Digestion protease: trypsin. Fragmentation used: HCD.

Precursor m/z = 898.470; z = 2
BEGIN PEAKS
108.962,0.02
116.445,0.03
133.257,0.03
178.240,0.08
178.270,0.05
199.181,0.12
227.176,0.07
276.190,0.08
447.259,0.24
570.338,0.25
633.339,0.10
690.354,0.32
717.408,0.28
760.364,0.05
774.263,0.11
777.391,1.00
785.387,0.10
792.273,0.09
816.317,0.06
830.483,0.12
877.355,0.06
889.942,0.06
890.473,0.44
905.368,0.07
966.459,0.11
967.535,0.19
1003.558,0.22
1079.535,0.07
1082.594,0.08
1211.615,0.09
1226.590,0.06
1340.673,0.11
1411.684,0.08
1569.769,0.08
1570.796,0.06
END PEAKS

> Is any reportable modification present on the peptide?
No, none to report.

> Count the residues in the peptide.
Its length is 16 residues.

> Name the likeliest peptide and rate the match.
LISAAEEDHIFPANLR
Assignment confidence: confident

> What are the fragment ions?
y6 = 717.41, y5 = 570.34, y8 = 967.54, a2 = 199.18, y7 = 830.48, b9 = 966.46, y11 = 1340.67, y14(2+) = 785.39, y10 = 1211.62, y14 = 1569.77, y9 = 1082.59, y12 = 1411.68, b10 = 1079.54, b2 = 227.18, p-17(2+) = 889.94, b11 = 1226.59

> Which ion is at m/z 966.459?
The ion observed at m/z 966.459 is b9. It represents the first 9 residues (LISAAEEDH), charge 1+.